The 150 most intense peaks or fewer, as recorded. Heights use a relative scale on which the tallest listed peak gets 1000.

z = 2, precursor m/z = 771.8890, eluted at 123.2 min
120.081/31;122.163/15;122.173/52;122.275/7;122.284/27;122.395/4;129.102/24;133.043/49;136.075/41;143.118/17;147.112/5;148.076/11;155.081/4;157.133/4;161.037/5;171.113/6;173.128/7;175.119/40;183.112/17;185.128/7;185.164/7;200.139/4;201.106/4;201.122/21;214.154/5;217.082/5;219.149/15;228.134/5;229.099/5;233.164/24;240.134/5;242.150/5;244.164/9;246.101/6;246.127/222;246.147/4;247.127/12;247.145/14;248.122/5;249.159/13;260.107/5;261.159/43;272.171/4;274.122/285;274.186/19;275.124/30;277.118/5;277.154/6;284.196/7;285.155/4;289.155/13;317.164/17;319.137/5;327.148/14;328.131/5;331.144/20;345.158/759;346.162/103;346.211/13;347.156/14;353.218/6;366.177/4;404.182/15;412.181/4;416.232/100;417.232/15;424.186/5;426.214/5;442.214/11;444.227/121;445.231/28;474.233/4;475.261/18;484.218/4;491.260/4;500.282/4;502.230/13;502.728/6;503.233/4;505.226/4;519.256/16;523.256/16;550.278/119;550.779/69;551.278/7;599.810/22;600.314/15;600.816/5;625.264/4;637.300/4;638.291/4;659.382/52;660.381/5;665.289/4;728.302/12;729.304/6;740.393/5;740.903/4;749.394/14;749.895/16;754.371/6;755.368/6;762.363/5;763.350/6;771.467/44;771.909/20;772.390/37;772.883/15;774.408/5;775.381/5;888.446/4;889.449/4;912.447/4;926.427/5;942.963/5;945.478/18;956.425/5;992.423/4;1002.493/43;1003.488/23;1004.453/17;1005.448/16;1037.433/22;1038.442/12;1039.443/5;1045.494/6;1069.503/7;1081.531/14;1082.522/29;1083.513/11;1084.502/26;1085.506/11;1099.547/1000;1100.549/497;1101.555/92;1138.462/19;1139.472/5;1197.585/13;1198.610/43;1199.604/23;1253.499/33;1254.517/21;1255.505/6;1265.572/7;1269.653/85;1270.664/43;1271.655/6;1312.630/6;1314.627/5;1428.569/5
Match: C(cam)IAVPGGNDALSNVR 99%
Elemental formula: C63H107N21O22S
Cleavages seen: 11 of 14
Fragment assignments:
a1 133.043
internal AV-CO 143.118
internal PG 155.081
internal IA-CO 157.133
internal AV 171.113
internal LS-CO 173.128
y1 175.119
internal LS-H2O 183.112
internal IA 185.128
internal LS 201.122
a2 246.127
a2 13C 247.127
b2 274.122
y2 274.186
b2 13C 275.124
internal IAV 284.196
a3 317.164
b3-H2O 327.148
b3 345.158
b3 13C 346.162
a4 416.232
a4 13C 417.232
b4-H2O 426.214
b4 444.227
b4 13C 445.231
y4 475.261
y11²⁺ 550.278
y11²⁺ 13C 550.779
y11²⁺ 13C2 551.278
y12²⁺ 599.810
y12²⁺ 13C 600.314
y12²⁺ 13C2 600.816
y6 659.382
y6 13C 660.381
y7 774.408
y8 888.446
y8 13C 889.449
y9 945.478
y10 1002.493
y10 13C 1003.488
y11-H2O 1081.531
y11-NH3 1082.522
y11 1099.547
y11 13C 1100.549
y11 13C2 1101.555
y12 1198.610
y12 13C 1199.604
y13 1269.653
y13 13C 1270.664

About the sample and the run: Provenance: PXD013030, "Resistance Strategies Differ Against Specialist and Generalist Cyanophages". Sample conditions: organism: Synechococcus; treatment: cyanophage infection. The digesting enzyme was trypsin. Run on Q Exactive, fragmented with HCD.